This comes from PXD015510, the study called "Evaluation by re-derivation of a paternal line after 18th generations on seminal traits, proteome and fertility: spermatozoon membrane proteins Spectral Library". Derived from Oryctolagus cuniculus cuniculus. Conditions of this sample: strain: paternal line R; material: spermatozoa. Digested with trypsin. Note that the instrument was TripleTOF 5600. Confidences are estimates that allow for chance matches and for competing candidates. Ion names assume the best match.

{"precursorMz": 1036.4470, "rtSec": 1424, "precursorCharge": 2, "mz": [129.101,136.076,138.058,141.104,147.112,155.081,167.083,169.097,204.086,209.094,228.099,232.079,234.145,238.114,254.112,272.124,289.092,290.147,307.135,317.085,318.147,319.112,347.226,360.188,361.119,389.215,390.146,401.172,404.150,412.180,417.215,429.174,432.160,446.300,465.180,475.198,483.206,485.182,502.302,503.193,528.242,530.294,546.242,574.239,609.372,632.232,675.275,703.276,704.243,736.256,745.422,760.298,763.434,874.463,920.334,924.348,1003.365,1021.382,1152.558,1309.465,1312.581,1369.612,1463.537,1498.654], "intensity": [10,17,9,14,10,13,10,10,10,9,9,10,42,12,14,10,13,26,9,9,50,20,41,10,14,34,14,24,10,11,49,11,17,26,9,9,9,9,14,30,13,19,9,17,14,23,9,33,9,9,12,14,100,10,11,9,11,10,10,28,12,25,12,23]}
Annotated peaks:
- 129.101: y(1)-H2O
- 136.076: imm. Y
- 141.104: a(2)
- 147.112: y(1)
- 155.081: internal-PG
- 169.097: b(2)
- 234.145: y(2)
- 238.114: b(3)-H2O
- 254.112: internal-PSS-H2O
- 272.124: internal-PSS
- 318.147: internal-PGY
- 347.226: y(3)
- 361.119: internal-C[Carbamidomethyl]AE
- 390.146: internal-TC[Carbamidomethyl]Q
- 417.215: internal-PGYV
- 446.300: y(4)
- 475.198: a(5)
- 485.182: b(5)-H2O
- 503.193: b(5)
- 530.294: internal-PGYVL
- 574.239: b(6)
- 609.372: y(5)
- 632.232: internal-PSSC[Carbamidomethyl]AE
- 675.275: a(7)
- 703.276: b(7)
- 745.422: y(7)-H2O
- 760.298: b(8)
- 763.434: y(7)
- 874.463: y(8)-NH3
- 920.334: b(9)
- 1003.365: b(10)-H2O
- 1021.382: b(10)
- 1152.558: y(10)
- 1309.465: b(12)
- 1312.581: y(11)
- 1369.612: y(12)
- 1463.537: b(14)
- 1498.654: y(13)
Possible identities:
* APSSC[Carbamidomethyl]AEGC[Carbamidomethyl]TC[Carbamidomethyl]QPGYVLSK, 95%
Modified residues: carbamidomethylation on C5, carbamidomethylation on C9 and carbamidomethylation on C11; Chemical formula: C84H134N24O31S3; Error: -0.7 ppm; Explained intensity: 70%; Backbone bonds with an ion: 13 of 18; Precursor neutral mass: 2070.879 Da; Order not shown by the fragments: A1-P2, S3-C5, C11-Q12, P13-G14